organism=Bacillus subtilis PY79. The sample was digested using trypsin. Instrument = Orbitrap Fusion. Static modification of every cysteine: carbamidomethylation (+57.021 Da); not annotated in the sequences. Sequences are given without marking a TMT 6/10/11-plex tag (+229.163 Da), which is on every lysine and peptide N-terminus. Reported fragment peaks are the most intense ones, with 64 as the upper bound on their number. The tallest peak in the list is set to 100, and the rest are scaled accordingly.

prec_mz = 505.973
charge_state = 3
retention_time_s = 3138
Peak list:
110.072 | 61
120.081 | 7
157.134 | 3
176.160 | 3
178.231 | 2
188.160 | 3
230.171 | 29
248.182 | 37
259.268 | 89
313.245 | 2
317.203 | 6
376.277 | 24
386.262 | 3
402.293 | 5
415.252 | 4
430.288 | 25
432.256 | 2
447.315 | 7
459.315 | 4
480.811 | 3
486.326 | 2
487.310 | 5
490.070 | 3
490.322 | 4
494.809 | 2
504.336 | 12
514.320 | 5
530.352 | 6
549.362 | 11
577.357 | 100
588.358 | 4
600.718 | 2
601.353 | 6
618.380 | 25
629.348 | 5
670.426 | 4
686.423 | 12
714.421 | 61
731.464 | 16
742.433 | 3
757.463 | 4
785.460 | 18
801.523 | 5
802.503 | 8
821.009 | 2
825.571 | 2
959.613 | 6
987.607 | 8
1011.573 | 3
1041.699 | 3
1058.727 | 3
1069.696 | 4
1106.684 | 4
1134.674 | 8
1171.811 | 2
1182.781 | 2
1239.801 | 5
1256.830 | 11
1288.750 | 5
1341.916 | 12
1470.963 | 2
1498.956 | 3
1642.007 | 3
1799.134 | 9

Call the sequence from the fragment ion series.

From precursor m/z 505.973 and charge 3+, the neutral mass comes to 1514.897 Da.

From a start of water plus a proton (19.018), the y ions read from the C-terminal end:
y1 376.277: +357.259 = K(+229.16)
y2 504.336: +128.059 = Q
y3 618.380: +114.044 = N
y4 731.464: +113.084 = L/I
y5 802.503: +71.039 = A
Going from the last y ion to the whole peptide (MH+): 713.40 = an unresolved gap

For the b series, read from the N-terminus and start from a proton (1.007):
b1 317.203: +316.196 = S with the terminal +229.16
b2 430.288: +113.085 = L/I
b3 577.357: +147.069 = F
b4 714.421: +137.064 = H
b5 785.460: +71.039 = A

The matched sequence, SIFHALNQK, has a theoretical mass of 1514.897 Da. The steps do not tell L from I, so the letters chosen there are not shown by the ladders.

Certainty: near certain
Fragment assignments: 110.072 = Imm-H, 120.081 = Imm-F, 230.171 = cleaved tag, 317.203 = b1, 376.277 = y1, 402.293 = a2, 430.288 = b2, 486.326 = y2-H2O, 487.310 = y2-NH3, 504.336 = y2, 549.362 = a3, 577.357 = b3, 601.353 = y3-NH3, 618.380 = y3, 686.423 = a4, 714.421 = b4, 731.464 = y4, 757.463 = a5, 785.460 = b5, 802.503 = y5